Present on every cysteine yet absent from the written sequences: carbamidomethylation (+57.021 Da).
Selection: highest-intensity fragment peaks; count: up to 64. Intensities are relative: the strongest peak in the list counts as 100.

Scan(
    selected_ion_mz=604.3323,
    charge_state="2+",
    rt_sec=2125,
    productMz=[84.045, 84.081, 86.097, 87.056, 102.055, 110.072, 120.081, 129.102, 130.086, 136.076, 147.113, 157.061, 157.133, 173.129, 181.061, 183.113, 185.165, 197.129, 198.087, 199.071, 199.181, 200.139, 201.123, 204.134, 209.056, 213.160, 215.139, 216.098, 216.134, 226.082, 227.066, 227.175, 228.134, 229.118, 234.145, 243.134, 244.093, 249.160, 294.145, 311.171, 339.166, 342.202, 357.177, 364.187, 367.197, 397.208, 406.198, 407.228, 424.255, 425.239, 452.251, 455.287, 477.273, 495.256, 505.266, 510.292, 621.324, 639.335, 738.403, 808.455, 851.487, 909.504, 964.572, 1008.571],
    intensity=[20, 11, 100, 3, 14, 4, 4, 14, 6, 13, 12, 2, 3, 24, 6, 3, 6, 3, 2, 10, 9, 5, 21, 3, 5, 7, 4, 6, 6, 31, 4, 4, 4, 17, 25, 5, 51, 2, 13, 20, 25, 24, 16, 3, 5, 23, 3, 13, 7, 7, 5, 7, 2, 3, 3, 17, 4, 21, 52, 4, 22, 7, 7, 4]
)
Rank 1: ENLIVELYSK - 0.99
Modified residues: none
Calculated monoisotopic mass: 1206.6496 Da
From protein: Small ribosomal subunit protein uS4 (rpsD, A3DJK0)
Order not shown by the fragments: E1-N2
Assignments:
ion	m/z
imm E-H2O	84.045
imm K-NH3	84.081
imm L/I	86.097
imm N	87.056
a1	102.055
y1-H2O	129.102
y1-NH3	130.086
imm Y	136.076
y1	147.113
IV-CO internal	185.165
LI-CO internal	199.181
NL-CO internal	200.139
VE-CO internal	201.123
IV internal	213.160
EL-CO internal	215.139
a2	216.098
y2-H2O	216.134
b2-H2O	226.082
b2-NH3	227.066
LI internal	227.175
NL internal	228.134
VE internal	229.118
y2	234.145
EL internal	243.134
b2	244.093
b3-H2O	339.166
IVE internal	342.202
b3	357.177
LYS internal	364.187
y3	397.208
ELY internal	406.198
b4-H2O	452.251
LIVE internal	455.287
VELY internal	505.266
y4	510.292
y5-H2O	621.324
y5	639.335
y6	738.403
y7	851.487
y8	964.572

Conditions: Conditions of this sample: organism: SEM1b microbial consortium (Ruminiclostridium thermocellum, Coprothermobacter proteolyticus, Methanothermobacter thermautotrophicus and others); material: cells from culture; medium: spruce cellulose medium; time: 13 h. Proteolysis was carried out with trypsin. Instrument used: Q Exactive. Fragmentation used: HCD.